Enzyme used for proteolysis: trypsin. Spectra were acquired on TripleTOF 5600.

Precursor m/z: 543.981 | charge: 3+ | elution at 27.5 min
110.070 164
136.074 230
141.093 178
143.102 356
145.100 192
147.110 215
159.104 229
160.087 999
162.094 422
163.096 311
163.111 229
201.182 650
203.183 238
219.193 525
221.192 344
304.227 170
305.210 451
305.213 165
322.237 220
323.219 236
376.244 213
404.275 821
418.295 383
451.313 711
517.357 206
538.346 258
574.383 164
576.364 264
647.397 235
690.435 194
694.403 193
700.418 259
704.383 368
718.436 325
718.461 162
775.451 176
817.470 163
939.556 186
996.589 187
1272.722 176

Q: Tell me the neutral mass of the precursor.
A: M = (m/z − 1.00728) × 3 = 1628.921 Da.

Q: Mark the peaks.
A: 451.313 = y1, 694.403 = y3, 404.275 = b1, 517.357 = b2, 574.383 = b3, 718.436 = b5, 700.418 = b5-H2O, 690.435 = a5, 305.210 = intact tag

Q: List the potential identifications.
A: [+304.2054]-VLGGSFADQK[+304.2054] (confidence 0.99)

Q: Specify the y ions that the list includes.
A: y1 and y3.

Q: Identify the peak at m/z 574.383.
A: That peak, m/z 574.383, is b3: the first 3 residues (VLG), charge 1+.

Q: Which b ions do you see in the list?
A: b1, b2, b3 and b5.

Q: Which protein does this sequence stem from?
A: Ubiquitin carboxyl-terminal hydrolase 9X (Usp9x, P70398), residues 1713 to 1722 (not unique: other genes encoding it, 1).